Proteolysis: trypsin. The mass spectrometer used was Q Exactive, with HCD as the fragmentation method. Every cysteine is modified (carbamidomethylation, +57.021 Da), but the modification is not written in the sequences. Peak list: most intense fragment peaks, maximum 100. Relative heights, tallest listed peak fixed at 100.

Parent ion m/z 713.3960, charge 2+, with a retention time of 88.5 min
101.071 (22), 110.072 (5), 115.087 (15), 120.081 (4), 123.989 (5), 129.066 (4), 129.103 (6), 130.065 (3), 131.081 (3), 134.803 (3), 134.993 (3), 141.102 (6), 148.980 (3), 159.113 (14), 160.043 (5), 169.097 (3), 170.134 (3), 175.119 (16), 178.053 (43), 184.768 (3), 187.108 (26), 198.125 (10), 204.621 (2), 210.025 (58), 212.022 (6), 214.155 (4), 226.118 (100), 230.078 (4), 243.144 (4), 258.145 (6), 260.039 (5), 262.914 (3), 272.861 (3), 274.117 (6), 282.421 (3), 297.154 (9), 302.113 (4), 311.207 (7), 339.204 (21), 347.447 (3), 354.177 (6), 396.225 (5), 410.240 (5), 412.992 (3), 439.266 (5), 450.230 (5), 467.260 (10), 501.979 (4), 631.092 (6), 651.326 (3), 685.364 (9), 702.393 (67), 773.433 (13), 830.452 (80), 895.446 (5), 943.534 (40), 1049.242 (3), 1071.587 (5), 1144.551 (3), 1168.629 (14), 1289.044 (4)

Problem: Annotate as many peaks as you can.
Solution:
m/z 226.12: internal GAP
m/z 830.45: y8
m/z 702.39: y6
m/z 943.53: y9
m/z 187.11: b2
m/z 101.07: imm(Q)
m/z 339.20: internal PQI
m/z 175.12: y1
m/z 159.11: a2
m/z 773.43: y7
m/z 467.26: internal PQIGA
m/z 297.15: internal APQ
m/z 685.36: y6-NH3
m/z 258.15: b3
m/z 1071.59: y10
m/z 410.24: internal APQI
m/z 396.23: internal VAPQ
m/z 169.10: b2-H2O

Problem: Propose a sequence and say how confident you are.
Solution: SVAPQIGAPPAYVR - 99%